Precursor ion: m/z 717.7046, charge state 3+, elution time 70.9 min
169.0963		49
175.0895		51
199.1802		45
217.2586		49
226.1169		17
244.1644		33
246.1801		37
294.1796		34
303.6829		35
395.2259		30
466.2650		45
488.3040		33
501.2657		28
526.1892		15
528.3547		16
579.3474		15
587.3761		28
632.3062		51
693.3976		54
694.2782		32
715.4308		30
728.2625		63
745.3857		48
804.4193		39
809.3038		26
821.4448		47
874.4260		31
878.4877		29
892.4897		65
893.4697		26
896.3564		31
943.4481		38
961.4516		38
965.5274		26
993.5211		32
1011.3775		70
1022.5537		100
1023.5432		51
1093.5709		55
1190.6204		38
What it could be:
1. TGDKVMIESPAGSYQVEIVK - 0.99
Molecular formula: C94H155N23O32S | Theoretical neutral mass: 2150.0929 Da | Error: -0.4 ppm | Bonds covered: 13 of 19 | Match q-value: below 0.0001 | Source protein: Transcription elongation factor GreA (greA, Q8DSP7) | Location: 136-155 | Organism: Streptococcus mutans | Stretches of unproven order: T1-V5, E17-I18, V19-K20
Fragment assignments:
ion	m/z
internal PAG	226.12
y2	246.18
y4	488.30
b5	501.27
y5	587.38
b6	632.31
y6	715.43
b7	745.39
b8	874.43
y7	878.49
b9-18	943.45
b9	961.45
y8	965.53
y9	1022.55
y10	1093.57
y11	1190.62

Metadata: The specimen is from Streptococcus mutans serotype C. Recorded for this sample: material: cytoplasmic membrane; medium: Terleckyj defined medium; genotype: wild type. Peptides were generated by digestion with trypsin. Data acquired on Q Exactive HF.